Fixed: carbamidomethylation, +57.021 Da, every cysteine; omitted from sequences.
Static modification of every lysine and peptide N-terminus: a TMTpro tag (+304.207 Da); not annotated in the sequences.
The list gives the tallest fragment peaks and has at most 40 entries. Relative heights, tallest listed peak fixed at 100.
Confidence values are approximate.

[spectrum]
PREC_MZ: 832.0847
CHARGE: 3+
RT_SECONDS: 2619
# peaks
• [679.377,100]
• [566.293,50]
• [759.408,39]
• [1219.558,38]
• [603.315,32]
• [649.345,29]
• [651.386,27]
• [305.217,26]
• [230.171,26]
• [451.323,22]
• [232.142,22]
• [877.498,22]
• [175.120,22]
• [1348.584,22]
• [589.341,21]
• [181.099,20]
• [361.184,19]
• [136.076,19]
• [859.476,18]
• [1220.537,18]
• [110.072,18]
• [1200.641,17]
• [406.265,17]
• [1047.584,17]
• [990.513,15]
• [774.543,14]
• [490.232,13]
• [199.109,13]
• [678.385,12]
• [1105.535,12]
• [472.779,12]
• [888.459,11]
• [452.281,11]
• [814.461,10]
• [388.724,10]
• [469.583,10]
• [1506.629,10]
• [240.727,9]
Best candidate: TCLPTLGVEGGGCEGVLEEGR
Assignment confidence: secure, 99%
Alternative assignments: n/a
Formula: C97[13C]7H173N27[15N]2O37S2
Monoisotopic mass: 2493.2164 Da
Mass error: +6.4 ppm
Matched intensity: 64%
Backbone bonds with an ion: 14 of 20
Source protein: Adhesion G protein-coupled receptor B1 (Adgrb1, Q3UHD1)
Residues: 287-307
Protein's organism: Mus musculus
Measured neutral mass: 2493.232 Da
Residues the ladder does not order: P4-T5, L6-G7, G10-C13, G15-V16
Peak identities: y1 175.120, y3++ 181.099, internal-PT 199.109, y2 232.142, whole tag 305.217, y3 361.184, b1 406.265, y4 490.232, b2 566.293, y5 603.315, a3 651.386, b3 679.377, y7 759.408, b5-H2O 859.476, b5 877.498, y8 888.459, b7 1047.584, y12 1219.558, y13 1348.584

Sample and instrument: Sample organism: Mus musculus. Experimental condition: material: medial prefrontal cortex. Proteins were cut into peptides with trypsin. The instrument used was Orbitrap Fusion Lumos.